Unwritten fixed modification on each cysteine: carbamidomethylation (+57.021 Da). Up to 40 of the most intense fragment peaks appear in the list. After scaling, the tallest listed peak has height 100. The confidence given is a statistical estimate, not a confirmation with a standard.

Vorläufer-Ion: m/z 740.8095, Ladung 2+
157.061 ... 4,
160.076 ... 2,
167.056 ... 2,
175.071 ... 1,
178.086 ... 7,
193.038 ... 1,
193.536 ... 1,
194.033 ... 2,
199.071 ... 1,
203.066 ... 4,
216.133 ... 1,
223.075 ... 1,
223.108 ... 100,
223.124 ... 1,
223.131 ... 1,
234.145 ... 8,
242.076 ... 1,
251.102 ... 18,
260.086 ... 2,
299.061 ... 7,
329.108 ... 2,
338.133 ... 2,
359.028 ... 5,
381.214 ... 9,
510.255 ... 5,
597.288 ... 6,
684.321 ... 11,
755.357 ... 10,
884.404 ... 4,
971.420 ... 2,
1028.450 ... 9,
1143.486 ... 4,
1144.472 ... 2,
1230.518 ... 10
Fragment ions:
234.145	y2
381.214	y3
510.255	y4
597.288	y5
684.321	y6
755.357	y7
884.404	y8
971.420	y9
1028.450	y10
1143.486	y11
1230.518	y12
251.102	b2
338.133	b3
216.133	y2-H2O
223.108	a2
157.061	int(SS-H2O)
175.071	int(SS)
203.066	int(SD)
242.076	int(SDG-H2O)
260.086	int(SDG)
Potential peptides:
#1 SYSDGSEASSEFSK [very strong]
Calculated mass: 1479.6001 Da
Backbone bonds with an ion: 11 of 13
Precursor neutral mass: 1479.604 Da

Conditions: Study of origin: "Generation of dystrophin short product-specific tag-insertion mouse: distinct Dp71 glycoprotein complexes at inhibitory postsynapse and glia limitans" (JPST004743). The material is from Mus musculus. The sample was digested using trypsin. Acquisition details: instrument Q Exactive, fragmentation HCD.